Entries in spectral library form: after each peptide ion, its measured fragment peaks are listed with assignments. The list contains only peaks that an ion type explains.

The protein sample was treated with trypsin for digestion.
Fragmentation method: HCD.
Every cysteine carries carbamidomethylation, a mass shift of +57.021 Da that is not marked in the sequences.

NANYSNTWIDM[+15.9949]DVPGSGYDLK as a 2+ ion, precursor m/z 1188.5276
- 147.114: 1 "y1"
- 186.087: 12 "b2"
- 260.195: 2 "y2"
- 272.133: 2 "a3"
- 283.104: 2 "b3-NH3"
- 300.129: 8 "b3"
- 375.222: 3 "y3"
- 435.200: 3 "a4"
- 463.193: 8 "b4"
- 595.307: 9 "y5"
- 682.343: 3 "y6"
- 739.367: 4 "y7"
- 818.412: 9 "y8-H2O"
- 836.413: 100 "y8"
- 935.481: 10 "y9"
- 1180.027: 3 "precursor-NH3^2"
- 1197.532: 9 "y11"
- 1312.562: 12 "y12"
Probability correct: 0.99